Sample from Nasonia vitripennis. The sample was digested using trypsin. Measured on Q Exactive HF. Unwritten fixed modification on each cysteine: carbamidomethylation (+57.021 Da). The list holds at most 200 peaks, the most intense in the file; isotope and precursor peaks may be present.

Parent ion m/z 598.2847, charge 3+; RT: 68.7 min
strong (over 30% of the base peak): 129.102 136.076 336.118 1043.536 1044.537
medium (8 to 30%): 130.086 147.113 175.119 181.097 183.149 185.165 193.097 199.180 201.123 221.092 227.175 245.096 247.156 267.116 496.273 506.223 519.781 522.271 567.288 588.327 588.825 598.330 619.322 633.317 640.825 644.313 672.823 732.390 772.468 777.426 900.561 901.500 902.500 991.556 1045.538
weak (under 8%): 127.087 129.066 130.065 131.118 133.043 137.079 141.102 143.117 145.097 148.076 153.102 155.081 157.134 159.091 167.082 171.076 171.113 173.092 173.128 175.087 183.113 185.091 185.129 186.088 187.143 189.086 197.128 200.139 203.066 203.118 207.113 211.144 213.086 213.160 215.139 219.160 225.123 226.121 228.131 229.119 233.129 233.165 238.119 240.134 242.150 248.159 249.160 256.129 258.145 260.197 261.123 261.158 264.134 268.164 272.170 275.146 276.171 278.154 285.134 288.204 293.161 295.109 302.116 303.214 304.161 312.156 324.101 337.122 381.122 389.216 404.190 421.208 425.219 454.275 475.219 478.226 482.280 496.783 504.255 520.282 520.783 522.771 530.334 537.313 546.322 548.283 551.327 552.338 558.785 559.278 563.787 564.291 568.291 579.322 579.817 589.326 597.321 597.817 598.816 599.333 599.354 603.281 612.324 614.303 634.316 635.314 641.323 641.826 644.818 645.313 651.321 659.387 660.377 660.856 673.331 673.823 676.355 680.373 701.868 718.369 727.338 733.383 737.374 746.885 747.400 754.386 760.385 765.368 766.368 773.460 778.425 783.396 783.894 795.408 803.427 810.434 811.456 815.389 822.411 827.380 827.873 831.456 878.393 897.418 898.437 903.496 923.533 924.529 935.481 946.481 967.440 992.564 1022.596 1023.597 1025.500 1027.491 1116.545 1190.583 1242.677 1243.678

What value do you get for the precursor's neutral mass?
First m/z − 1.00728, then × 3: 1791.832 Da.

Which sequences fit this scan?
YGDLGPM(+15.99)PDVVHAFMK (secure, 99%)

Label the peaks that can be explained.
ion	m/z
y1	147.113
y2	278.154
y3	425.219
y5	633.317
y6	732.390
y7	831.456
y8	946.481
y9	1043.536
y9²⁺	522.271
y11²⁺	644.313
y12²⁺	672.823
y15²⁺	815.389
b2	221.092
b3	336.118
b5	506.223
b6	603.281
y1-H2O	129.102
y1-NH3	130.086
y2-NH3	261.123
y12-CH4SO²⁺	640.825
y15-CH4SO²⁺	783.396
a2	193.097
a5	478.226
internal LGP	268.164
internal GPM(+15.99)	302.116
internal PDV	312.156
internal PDVVH	548.283
internal PDVVHA	619.322
Y immonium	136.076
Y immonium M+1	137.079
b3 M+1	337.122
y9²⁺ M+1	522.771
y5 M+1	634.316
y5 M+2	635.314
y12-CH4SO²⁺ M+1	641.323
y12-CH4SO²⁺ M+2	641.826
y11²⁺ M+1	644.818
y11²⁺ M+2	645.313
y12²⁺ M+1	673.331
y15-CH4SO²⁺ M+1	783.894
y9 M+1	1044.537
y9 M+2	1045.538

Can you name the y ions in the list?
y1, y2, y3, y5, y6, y7, y8, y9, y11, y12 and y15.

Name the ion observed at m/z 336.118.
That peak, m/z 336.118, is b3: the first 3 residues (YGD), charge 1+.

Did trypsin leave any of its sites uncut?
No missed cleavages.

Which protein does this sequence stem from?
NADH dehydrogenase [ubiquinone] 1 beta subcomplex subunit 10 (100115781, A0A7M6UDI7), residues 123 to 138.